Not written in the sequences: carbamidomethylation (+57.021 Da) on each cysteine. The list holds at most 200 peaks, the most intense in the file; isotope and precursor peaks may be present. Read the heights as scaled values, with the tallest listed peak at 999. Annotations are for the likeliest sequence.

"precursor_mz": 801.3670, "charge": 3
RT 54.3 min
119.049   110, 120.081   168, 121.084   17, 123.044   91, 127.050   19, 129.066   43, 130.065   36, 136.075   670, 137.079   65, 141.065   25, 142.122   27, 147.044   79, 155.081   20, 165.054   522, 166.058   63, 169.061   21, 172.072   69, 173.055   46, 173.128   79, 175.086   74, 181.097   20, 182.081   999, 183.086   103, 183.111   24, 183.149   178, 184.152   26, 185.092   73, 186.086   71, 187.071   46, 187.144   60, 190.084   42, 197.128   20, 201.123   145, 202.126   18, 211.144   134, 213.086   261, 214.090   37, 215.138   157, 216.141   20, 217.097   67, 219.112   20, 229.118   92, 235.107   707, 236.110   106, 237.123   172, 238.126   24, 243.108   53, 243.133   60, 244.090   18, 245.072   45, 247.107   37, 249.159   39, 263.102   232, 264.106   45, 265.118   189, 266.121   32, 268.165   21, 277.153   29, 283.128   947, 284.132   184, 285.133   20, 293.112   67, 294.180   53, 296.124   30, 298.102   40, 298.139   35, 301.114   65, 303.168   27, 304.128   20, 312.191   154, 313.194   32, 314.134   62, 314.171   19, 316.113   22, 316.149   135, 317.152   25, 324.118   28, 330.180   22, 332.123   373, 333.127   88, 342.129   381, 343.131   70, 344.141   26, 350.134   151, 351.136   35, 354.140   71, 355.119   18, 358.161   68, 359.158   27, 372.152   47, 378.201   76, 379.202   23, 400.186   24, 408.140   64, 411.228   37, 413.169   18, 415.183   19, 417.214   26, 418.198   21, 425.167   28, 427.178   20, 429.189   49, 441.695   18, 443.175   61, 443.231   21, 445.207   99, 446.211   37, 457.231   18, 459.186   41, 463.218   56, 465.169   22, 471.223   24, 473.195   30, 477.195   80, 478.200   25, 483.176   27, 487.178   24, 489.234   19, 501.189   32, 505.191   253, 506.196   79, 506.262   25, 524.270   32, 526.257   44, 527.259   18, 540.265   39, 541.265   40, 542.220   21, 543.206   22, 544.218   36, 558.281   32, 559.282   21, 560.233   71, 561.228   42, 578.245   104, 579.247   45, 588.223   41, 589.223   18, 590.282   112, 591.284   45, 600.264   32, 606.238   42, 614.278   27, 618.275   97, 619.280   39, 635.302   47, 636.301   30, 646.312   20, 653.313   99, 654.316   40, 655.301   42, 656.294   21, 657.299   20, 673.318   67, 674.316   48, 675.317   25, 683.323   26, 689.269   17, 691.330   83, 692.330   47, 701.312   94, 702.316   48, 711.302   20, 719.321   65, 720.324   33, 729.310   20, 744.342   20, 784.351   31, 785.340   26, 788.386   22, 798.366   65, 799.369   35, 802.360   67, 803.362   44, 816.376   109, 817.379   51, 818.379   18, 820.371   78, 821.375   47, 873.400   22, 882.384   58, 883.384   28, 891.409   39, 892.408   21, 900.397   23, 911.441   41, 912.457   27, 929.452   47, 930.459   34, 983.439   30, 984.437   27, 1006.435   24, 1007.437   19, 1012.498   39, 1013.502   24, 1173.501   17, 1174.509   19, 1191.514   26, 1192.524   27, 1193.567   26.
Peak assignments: 182.081 y1, 283.128 y2, 900.397 y7, 263.102 b2, 350.134 b3, 463.218 b4, 578.245 b5, 691.330 b6, 820.371 b7, 891.409 b8, 1006.435 b9, 1191.514 b11, 265.118 y2-H2O, 378.201 y3-H2O, 541.265 y4-H2O, 785.340 y6-H2O, 882.384 y7-H2O, 983.439 y8-H2O, 1193.567 y10-H2O, 332.123 b3-H2O, 445.207 b4-H2O, 560.233 b5-H2O, 673.318 b6-H2O, 873.400 b8-H2O, 1173.501 b11-H2O, 235.107 a2, 173.055 internal DG, 173.128 internal SL-CO, 183.111 internal SL-H2O, 183.149 internal PL-CO, 185.092 internal PD-CO, 186.086 internal GQ, 187.071 internal AD, 187.144 internal LT-CO, 197.128 internal LT-H2O, 201.123 internal SL, 211.144 internal PL, 213.086 internal PD, 215.138 internal LT, 229.118 internal LD, 243.133 internal LE, 249.159 internal YL-CO, 277.153 internal YL, 293.112 internal EY, 294.180 internal PLT-H2O, 296.124 internal TPD-H2O, 298.102 internal EAD-H2O, 298.139 internal SLD-H2O, 301.114 internal DGQ, 312.191 internal PLT, 314.134 internal TPD, 314.171 internal LEA, 316.113 internal EAD, 316.149 internal SLD, 324.118 internal PDE-H2O, 342.129 internal PDE, 358.161 internal DLE, 372.152 internal ADGQ, 408.140 internal DEY, 443.175 internal TPDE, 505.191 internal PDEY, 524.270 internal PLTPD, 618.275 internal PDEYL, 653.313 internal PLTPDE, 719.321 internal PDEYLT, 120.081 immonium F, 136.075 immonium Y, 121.084 immonium F isotope, 137.079 immonium Y isotope, 183.086 y1 isotope, 184.152 internal PL-CO isotope, 202.126 internal SL isotope, 214.090 internal PD isotope, 216.141 internal LT isotope, 236.110 a2 isotope, 264.106 b2 isotope, 266.121 y2-H2O isotope, 284.132 y2 isotope, 285.133 y2 2nd isotope, 313.194 internal PLT isotope, 317.152 internal SLD isotope, 333.127 b3-H2O isotope, 343.131 internal PDE isotope, 351.136 b3 isotope, 379.202 y3-H2O isotope, 446.211 b4-H2O isotope, 506.196 internal PDEY isotope, 579.247 b5 isotope, 619.280 internal PDEYL isotope, 654.316 internal PLTPDE isotope, 674.316 b6-H2O isotope, 675.317 b6-H2O 2nd isotope, 692.330 b6 isotope, 720.324 internal PDEYLT isotope, 821.375 b7 isotope, 883.384 y7-H2O isotope, 892.408 b8 isotope, 984.437 y8-H2O isotope, 1007.437 b9 isotope, 1174.509 b11-H2O isotope, 1192.524 b11 isotope
Best match: DFSLDLEADGQPLTPDEYLTY
Assignment confidence: highly likely
Not ruled out: -
Modified residues: none; Mass error: -2.4 ppm; Share of listed intensity explained: 71%; Bonds covered: 12 of 20; Protein match: Guanylate-binding protein 1 (GBP1, P32455); Protein positions: 184-204; Order taken from the database: D1-F2, G10-Q11, P12-T14, P15-L19

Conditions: This sample is of Homo sapiens origin. MS2 fragmentation method: HCD.